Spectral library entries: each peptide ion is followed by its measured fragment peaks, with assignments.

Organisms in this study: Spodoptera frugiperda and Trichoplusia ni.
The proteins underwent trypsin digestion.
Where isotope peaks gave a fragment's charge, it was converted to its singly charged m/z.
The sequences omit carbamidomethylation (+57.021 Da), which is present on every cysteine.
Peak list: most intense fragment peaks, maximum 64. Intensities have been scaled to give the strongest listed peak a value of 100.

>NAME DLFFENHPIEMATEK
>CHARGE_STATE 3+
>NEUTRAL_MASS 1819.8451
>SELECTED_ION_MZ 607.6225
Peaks
#1 120.081 40 (imm(F))
#2 129.102 7 (y1-H2O)
#3 130.086 2 (y1-NH3)
#4 143.082 17
#5 147.113 12 (y1)
#6 156.102 2
#7 183.113 3
#8 191.085 17
#9 201.124 100 (a2)
#10 201.145 3
#11 219.080 7
#12 224.115 3 (internal NH-CO)
#13 229.096 2
#14 229.118 21 (b2)
#15 240.137 2
#16 249.099 9
#17 252.110 2 (internal NH)
#18 258.146 4 (y2-H2O)
#19 267.148 12 (internal FF-CO)
#20 276.157 3 (y2)
#21 295.144 4 (internal FF)
#22 360.110 2
#23 364.124 4
#24 376.188 3 (b3)
#25 377.202 7 (y3)
#26 381.149 2
#27 410.176 3
#28 424.189 2 (internal FFE)
#29 431.287 2
#30 448.243 3 (y4)
#31 459.737 3 (y8^2+)
#32 493.170 3
#33 500.228 9
#34 510.315 2
#35 529.227 2
#36 542.266 4 (internal PIEMA)
#37 579.281 3 (y5)
#38 585.288 4 (y10^2+)
#39 599.317 2
#40 613.295 2
#41 636.350 3
#42 647.299 12
#43 675.291 12
#44 708.314 3 (y6)
#45 714.836 4 (y12-NH3^2+)
#46 715.329 3
#47 759.395 2
#48 798.395 3
#49 802.902 14
#50 918.462 81 (y8)
#51 971.160 2
#52 1055.526 8 (y9)
#53 1169.569 5 (y10)
#54 1225.130 2
#55 1280.598 11 (y11-H2O)
#56 1282.558 2
#57 1298.612 15 (y11)
#58 1299.595 6
#59 1386.726 14
#60 1386.747 6
#61 1445.674 68 (y12)
#62 1575.708 11 (y13-NH3)
#63 1592.739 64 (y13)
#64 1764.521 2
$$$$
Probability correct: 0.99